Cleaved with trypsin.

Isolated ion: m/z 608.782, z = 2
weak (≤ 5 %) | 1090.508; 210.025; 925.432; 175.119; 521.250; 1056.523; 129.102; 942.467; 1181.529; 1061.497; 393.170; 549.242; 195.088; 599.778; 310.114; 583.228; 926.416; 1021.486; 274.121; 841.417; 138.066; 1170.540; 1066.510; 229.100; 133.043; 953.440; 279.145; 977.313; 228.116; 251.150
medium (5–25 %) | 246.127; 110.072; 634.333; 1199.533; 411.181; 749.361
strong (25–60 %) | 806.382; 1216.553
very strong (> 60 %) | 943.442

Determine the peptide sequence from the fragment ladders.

Since the precursor at m/z 608.782 has charge 2+, its neutral mass is 1215.549 Da.

y series from the C-terminal end, starting value H2O + H+ (19.018):
y1 175.119: +156.101 = R
y ion 521.250: +346.131 = a gap that this step does not resolve
y ion 634.333: +113.083 = L/I
y ion 749.361: +115.028 = D
y ion 806.382: +57.021 = G
y ion 943.442: +137.060 = H
y ion 1056.523: +113.081 = L/I
Remaining mass between the last y ion and MH+: 160.03 = C(+57.02)

b ladder as read from the N-terminus, with a proton (1.007) as the base:
b2 274.121: +273.114 = a gap that fits C(+57.02) + L/I, or S + W (order open)
b3 411.181: +137.060 = H
b5 583.228: +172.047 = a gap that fits D + G (order open)

Partial sequence: C[+57.0215]LHGDL<346.131>R. L stands for leucine or isoleucine, which have the same mass.

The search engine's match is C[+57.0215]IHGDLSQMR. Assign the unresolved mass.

SQM weighs 346.131, for the gap of 346.131.
Whole peptide: calculated 1215.549 Da, measured 1215.549.

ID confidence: 99%
Peak annotations:
* 175.119 = y_1+
* 521.250 = y_4+
* 634.333 = y_5+
* 749.361 = y_6+
* 806.382 = y_7+
* 943.442 = y_8+
* 1056.523 = y_9+
* 274.121 = b_2+
* 411.181 = b_3+
* 583.228 = b_5+
* 925.432 = y_8-H2O+
* 926.416 = y_8-NH3+
* 393.170 = b_3-H2O+
* 133.043 = a_1+
* 246.127 = a_2+
* 599.778 = parent-H2O++
* 1216.553 = parent+
* 195.088 = int HG
* 251.150 = int IH
* 310.114 = int HGD
* 110.072 = H immonium